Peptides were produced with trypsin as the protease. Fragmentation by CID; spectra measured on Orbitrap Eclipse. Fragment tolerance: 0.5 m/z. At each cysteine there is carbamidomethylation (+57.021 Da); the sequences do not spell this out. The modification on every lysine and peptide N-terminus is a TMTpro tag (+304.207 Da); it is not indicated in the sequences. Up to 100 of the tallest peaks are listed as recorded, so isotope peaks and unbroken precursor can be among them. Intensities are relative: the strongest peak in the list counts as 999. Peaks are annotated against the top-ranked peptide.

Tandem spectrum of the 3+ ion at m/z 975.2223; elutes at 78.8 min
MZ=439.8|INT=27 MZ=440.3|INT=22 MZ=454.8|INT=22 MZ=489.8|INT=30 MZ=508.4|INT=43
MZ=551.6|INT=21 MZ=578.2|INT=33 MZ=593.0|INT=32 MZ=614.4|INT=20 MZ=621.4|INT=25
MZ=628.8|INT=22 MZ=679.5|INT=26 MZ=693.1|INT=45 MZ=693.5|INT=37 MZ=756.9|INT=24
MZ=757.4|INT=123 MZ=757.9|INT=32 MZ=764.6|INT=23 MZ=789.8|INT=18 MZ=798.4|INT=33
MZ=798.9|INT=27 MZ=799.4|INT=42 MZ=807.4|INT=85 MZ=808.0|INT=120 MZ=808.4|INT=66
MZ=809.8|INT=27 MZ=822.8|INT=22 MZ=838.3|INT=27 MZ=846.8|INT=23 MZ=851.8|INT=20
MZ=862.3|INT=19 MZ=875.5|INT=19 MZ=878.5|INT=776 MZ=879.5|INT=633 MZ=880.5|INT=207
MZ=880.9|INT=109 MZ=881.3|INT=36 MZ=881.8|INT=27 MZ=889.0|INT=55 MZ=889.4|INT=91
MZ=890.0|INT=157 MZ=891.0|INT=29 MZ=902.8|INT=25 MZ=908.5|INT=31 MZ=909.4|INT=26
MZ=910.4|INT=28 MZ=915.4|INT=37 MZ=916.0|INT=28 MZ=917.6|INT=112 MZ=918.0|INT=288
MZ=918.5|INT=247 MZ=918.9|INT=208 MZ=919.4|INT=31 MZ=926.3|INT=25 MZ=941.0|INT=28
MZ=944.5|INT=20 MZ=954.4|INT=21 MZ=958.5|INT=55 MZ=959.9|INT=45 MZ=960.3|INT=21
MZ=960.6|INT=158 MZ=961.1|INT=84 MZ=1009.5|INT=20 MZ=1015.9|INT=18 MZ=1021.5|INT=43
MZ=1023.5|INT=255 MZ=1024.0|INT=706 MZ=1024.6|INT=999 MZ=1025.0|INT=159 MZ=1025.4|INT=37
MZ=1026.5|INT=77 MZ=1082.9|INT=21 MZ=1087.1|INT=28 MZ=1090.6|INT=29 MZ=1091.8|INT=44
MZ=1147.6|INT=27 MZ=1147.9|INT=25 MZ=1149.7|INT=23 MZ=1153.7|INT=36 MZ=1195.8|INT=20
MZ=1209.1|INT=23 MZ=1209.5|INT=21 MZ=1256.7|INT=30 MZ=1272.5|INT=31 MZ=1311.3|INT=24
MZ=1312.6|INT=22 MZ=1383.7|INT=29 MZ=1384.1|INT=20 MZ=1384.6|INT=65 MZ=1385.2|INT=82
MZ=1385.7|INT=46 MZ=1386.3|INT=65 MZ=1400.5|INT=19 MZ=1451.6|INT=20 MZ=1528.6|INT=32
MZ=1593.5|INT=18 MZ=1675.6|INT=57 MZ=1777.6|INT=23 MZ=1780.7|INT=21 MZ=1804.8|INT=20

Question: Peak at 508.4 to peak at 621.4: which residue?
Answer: The residue mass of leucine or isoleucine (L/I) is 113.1, which matches the gap of 113.0.

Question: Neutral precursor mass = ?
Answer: Multiplying (m/z − 1.00728) by 3 gives a neutral mass of 2922.645 Da.

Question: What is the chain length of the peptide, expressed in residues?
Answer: It has 18 residues.

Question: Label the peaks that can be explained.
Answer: y2 (508.4) | y3 (621.4) | b8^2+ (757.4) | b9^2+ (808.0) | y5 (878.5) | b10^2+ (889.0) | b11^2+ (917.6) | y6-NH3 (960.6) | b4 (1021.5) | b13^2+ (1024.0) | y7 (1090.6) | y8 (1147.6) | b7 (1383.7)

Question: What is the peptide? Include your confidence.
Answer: KGINYAQETYGIVPCLGK (99%)

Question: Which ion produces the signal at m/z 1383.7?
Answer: The signal at m/z 1383.7 corresponds to b7, namely the first 7 residues (KGINYAQ), charge 1+.

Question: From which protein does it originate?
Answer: Serine protease (KY5_5125, A0A291QFA6), residues 252 to 269.

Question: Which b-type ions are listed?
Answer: b4, b7, b8, b9, b10, b11 and b13.